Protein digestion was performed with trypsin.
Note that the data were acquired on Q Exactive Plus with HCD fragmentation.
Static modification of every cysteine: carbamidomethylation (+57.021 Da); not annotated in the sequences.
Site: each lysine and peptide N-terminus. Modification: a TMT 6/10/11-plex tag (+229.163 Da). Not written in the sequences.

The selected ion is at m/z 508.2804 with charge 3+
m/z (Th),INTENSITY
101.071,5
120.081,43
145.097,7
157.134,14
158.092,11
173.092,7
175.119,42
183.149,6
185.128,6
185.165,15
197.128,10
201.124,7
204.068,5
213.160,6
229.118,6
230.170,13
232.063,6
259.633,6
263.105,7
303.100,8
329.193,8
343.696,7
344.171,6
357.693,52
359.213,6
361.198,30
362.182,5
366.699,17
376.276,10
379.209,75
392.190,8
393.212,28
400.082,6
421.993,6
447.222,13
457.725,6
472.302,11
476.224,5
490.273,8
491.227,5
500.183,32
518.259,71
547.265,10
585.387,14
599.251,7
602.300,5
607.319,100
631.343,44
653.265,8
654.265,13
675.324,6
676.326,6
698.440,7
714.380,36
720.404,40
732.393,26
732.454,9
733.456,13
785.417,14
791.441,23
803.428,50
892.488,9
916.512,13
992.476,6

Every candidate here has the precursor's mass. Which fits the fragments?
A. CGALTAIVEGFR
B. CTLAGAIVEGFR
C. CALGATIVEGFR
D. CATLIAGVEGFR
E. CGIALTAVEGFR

Choose A, CGALTAIVEGFR. For the b and y ions, the match counts are 12 for A, 8 for B, 8 for C, 4 for D and 7 for E.

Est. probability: 0.99
Peaks accounted for: 120.081 -> imm(F), 145.097 -> int. TA-28, 157.134 -> int. AL-28, 158.092 -> y1-17, 173.092 -> int. TA, 175.119 -> y1, 185.128 -> int. AL, 185.165 -> int. IV-28, 201.124 -> int. VE-28, 213.160 -> int. IV, 229.118 -> int. VE, 230.170 -> intact tag, 361.198 -> y3-18, 362.182 -> y3-17, 379.209 -> y3, 447.222 -> b2, 491.227 -> y4-17, 518.259 -> b3, 607.319 -> y5, 631.343 -> b4, 714.380 -> b5-18, 720.404 -> y6, 732.393 -> b5, 785.417 -> b6-18, 791.441 -> y7, 803.428 -> b6, 892.488 -> y8, 916.512 -> b7
Likely also present: ELIFLQSMGPR, 3+, precursor 507.29. Ions: 329.193 -> y3, 547.265 -> y5, 675.324 -> y6, 732.454 -> b4